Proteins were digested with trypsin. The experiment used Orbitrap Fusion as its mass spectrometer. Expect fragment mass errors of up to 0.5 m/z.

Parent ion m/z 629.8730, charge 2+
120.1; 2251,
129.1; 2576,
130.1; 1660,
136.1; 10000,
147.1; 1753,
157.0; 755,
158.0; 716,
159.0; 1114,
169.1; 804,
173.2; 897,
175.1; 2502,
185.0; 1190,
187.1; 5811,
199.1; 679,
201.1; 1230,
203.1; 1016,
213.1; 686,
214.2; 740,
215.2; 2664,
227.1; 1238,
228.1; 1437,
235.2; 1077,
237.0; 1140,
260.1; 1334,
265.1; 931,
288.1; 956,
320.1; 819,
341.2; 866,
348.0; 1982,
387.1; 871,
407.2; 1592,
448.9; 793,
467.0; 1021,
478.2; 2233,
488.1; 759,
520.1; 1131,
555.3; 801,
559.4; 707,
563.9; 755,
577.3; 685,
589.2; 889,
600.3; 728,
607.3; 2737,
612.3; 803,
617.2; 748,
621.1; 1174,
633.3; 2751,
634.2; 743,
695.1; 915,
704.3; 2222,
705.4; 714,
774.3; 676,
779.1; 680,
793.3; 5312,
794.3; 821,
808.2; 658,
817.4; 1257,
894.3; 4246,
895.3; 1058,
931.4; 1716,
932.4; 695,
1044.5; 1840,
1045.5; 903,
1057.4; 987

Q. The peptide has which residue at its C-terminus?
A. It is lysine (K).

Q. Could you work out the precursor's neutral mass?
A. Computed: 1257.731 Da. Method: (m/z − 1.00728) × 2.

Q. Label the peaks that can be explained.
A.
  120.1 Imm-F
  129.1 y(1)-H2O
  147.1 y(1)
  187.1 a(2)
  215.2 b(2)
  260.1 y(2)
  407.2 y(3)
  555.3 b(5)
  633.3 y(5)
  634.2 y(5) M+1
  704.3 y(6)
  817.4 y(7)
  931.4 y(8)
  932.4 y(8) M+1
  1044.5 y(9)
  1045.5 y(9) M+1

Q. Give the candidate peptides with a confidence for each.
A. TILNLAPEFLK (99%)

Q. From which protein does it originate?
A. RE13191p (CG13730, Q8SY16, Drosophila melanogaster), residues 78 to 88; number of other genes with the same peptide: 1.